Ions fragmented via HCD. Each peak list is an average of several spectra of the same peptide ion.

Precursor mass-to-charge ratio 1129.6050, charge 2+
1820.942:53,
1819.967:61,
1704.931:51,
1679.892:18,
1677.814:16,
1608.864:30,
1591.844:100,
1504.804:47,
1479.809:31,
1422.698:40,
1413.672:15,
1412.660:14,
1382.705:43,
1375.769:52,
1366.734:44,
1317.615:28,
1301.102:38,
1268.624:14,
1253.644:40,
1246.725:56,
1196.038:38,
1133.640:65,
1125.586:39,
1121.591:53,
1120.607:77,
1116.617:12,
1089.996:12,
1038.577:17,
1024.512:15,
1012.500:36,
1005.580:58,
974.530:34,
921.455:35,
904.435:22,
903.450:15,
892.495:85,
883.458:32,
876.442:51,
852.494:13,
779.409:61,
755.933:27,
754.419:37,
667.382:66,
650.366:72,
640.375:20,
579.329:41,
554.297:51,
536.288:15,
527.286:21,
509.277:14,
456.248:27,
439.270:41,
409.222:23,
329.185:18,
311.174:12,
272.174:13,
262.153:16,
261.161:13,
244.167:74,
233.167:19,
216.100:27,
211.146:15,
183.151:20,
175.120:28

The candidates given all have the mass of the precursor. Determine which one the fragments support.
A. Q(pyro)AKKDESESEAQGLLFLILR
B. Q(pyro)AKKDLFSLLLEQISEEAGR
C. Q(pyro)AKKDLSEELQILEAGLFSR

C: Q(pyro)AKKDLSEELQILEAGLFSR. Totals of matched b and y ions: 8 for A, 10 for B and 30 for C.

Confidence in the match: almost certain
Marked peaks: 175.120 is y1; 262.153 is y2; 409.222 is y3; 579.329 is y5; 650.366 is y6; 779.409 is y7; 892.495 is y8; 1005.580 is y9; 1133.640 is y10; 1246.725 is y11; 1375.769 is y12; 1504.804 is y13; 1591.844 is y14; 1704.931 is y15; 1819.967 is y16; 974.530 is y17++; 1038.577 is y18++; 311.174 is b3; 439.270 is b4; 554.297 is b5; 667.382 is b6; 754.419 is b7; 883.458 is b8; 1012.500 is b9; 1125.586 is b10; 1253.644 is b11; 1366.734 is b12; 1479.809 is b13; 1608.864 is b14; 1679.892 is b15; 1116.617 is y10-NH3; 536.288 is b5-H2O; 1120.607 is p-H2O++; 233.167 is int(LF-CO); 261.161 is int(LF); 1820.942 is y16 13C